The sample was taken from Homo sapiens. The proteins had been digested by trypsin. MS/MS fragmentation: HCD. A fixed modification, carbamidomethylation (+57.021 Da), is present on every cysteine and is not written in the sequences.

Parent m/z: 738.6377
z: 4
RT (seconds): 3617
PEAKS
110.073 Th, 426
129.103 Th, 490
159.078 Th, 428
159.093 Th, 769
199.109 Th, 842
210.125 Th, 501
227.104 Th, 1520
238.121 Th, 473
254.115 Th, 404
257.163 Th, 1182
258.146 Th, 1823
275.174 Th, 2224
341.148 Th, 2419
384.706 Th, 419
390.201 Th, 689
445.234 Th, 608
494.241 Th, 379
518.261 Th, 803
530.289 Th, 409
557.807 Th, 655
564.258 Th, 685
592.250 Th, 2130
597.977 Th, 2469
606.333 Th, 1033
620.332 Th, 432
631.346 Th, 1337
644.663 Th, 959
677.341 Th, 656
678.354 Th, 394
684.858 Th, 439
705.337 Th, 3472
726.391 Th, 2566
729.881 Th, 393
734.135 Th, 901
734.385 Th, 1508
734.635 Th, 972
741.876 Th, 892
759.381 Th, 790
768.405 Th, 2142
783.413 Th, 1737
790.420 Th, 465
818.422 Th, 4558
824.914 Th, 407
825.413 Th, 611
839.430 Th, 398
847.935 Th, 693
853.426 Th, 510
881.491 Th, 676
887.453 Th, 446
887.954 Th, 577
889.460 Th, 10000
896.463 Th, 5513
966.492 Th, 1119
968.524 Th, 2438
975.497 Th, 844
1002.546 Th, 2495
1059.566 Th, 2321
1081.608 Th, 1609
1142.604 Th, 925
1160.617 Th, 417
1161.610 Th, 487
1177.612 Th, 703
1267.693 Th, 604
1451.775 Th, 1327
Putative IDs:
1) (-17.03)-QAAGSGHLLALGTPENPSWLSLHLQDQK [almost certain]
Modified residues: cyclisation to pyroglutamate on the N-terminus
Molecular formula: C131H203N37O41
Calculated mass: 2950.4937 Da
Share of listed intensity explained: 90%
Bonds covered: 20 of 27
From protein: Sex hormone-binding globulin (SHBG, P04278)
Protein positions: 258-285
Species: Homo sapiens
Observed mass: 2950.522 Da
Residues the ladder does not order: Q1-A3, G4-H7, P17-S18, Q27-K28
Matched peaks:
889.460 b10
896.463 y15 2+
818.422 b9
705.337 b8
726.391 y12 2+
1002.546 b11
597.977 y15 3+
968.524 y8
341.148 internal PEN
1059.566 b12
275.174 y2
768.405 y6
592.250 b7
258.146 y2-NH3
783.413 y13 2+
1081.608 y9
227.104 internal PE
734.385 p-NH3 4+
631.346 y5
1451.775 y12
257.163 y2-H2O
966.492 y17-H2O 2+
734.635 p-NH3 4+ iso1
1142.604 b13-H2O
734.135 p-H2O 4+
741.876 b16-H2O 2+
975.497 y17 2+
199.109 internal TP
518.261 y4
159.093 imm. W
847.935 y14 2+
390.201 y3
564.258 a7
881.491 y7
677.341 a8
445.234 b10 2+
1267.693 y10
887.954 y15-NH3 2+
129.103 y1-H2O
1161.610 b13 iso1
887.453 y15-H2O 2+
684.858 b15-H2O 2+
620.332 b14-H2O 2+
159.078 internal GT
110.073 imm. H
384.706 y6 2+
1160.617 b13
530.289 b12 2+
254.115 b3
494.241 internal HLQD